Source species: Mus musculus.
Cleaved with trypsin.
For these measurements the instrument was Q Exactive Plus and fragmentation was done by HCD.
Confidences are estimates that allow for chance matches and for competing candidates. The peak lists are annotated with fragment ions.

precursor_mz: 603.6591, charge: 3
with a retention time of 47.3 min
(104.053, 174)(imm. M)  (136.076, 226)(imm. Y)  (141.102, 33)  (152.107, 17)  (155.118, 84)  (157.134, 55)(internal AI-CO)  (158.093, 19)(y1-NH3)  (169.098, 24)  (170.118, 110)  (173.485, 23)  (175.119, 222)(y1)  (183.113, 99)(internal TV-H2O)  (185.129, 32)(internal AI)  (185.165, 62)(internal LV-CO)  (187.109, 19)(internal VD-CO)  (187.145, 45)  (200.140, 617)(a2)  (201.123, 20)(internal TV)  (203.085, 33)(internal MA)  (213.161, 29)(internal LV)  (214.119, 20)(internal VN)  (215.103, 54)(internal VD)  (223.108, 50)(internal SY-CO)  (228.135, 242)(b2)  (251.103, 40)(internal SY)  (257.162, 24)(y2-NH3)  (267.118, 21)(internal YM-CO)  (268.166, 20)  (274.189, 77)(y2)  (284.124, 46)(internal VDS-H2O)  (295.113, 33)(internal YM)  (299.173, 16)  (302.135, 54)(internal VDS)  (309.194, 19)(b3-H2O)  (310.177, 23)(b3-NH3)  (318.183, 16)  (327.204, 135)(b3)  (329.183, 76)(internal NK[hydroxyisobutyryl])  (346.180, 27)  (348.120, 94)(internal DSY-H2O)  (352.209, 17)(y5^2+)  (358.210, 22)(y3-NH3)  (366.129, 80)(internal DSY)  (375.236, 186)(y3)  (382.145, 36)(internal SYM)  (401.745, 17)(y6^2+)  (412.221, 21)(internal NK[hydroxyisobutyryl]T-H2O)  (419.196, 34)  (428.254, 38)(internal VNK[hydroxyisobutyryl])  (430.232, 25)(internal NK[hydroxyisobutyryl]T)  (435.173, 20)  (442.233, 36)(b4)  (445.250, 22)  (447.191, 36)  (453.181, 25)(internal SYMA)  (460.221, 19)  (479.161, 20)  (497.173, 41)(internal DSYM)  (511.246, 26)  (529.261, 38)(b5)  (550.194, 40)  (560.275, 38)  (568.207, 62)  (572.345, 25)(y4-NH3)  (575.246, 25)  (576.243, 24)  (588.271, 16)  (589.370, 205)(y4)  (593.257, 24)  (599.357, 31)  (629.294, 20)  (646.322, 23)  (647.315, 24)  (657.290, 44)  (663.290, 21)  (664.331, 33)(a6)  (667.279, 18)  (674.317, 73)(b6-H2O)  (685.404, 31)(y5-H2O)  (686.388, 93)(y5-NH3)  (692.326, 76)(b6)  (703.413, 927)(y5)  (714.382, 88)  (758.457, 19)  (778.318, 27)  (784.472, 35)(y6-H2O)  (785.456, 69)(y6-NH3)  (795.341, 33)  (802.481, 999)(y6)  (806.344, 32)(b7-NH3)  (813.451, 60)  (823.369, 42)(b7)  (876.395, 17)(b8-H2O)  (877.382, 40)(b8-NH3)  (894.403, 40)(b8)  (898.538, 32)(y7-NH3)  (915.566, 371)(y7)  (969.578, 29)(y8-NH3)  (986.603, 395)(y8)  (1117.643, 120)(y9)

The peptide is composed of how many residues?
A total of 15 residues.

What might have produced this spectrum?
NLVDSYMAIVNK[hydroxyisobutyryl]TVR
ID confidence: 90%